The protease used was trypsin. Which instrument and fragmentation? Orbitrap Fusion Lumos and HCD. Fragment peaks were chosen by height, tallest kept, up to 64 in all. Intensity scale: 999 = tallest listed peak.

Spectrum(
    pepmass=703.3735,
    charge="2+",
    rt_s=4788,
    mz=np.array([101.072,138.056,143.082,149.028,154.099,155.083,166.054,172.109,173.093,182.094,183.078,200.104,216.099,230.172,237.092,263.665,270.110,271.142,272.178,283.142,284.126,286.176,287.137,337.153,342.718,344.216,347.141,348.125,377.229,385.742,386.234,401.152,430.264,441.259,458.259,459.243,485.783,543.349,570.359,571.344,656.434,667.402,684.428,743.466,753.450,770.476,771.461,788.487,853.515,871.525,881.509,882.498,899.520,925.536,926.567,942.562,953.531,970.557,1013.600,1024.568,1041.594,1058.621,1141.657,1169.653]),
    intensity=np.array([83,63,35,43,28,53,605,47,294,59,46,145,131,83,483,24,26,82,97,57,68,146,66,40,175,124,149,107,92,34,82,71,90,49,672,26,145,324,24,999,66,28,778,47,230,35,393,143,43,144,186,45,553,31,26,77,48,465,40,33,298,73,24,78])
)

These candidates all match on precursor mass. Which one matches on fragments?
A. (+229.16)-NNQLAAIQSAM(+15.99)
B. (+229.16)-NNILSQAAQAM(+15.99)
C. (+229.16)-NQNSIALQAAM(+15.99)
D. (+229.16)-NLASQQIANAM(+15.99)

Option B.

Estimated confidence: secure
Annotated peaks:
- 571.34: b3+
- 684.43: b4+
- 458.26: b2+
- 166.05: y1+
- 899.52: b6+
- 237.09: y2+
- 970.56: b7+
- 771.46: b5+
- 543.35: a3+
- 1041.59: b8+
- 173.09: y2-CH4SO+
- 753.45: b5-H2O+
- 881.51: b6-H2O+
- 347.14: y3-H2O+
- 200.10: internal QA
- 871.53: a6+
- 216.10: internal SQ
- 344.22: b1+
- 348.13: y3-NH3+
- 430.26: a2+
- 230.17: whole tag
- 101.07: imm(Q)
- 271.14: internal QAA
- 1169.65: b9+
- 942.56: a7+
- 287.14: internal SQA
- 656.43: a4+
- 953.53: b7-NH3+
- 743.47: a5+
- 172.11: internal QA-CO
- 882.50: b6-NH3+
- 1013.60: a8+
- 143.08: internal AA
- 1024.57: b8-NH3+
- 667.40: b4-NH3+
- 1141.66: a9+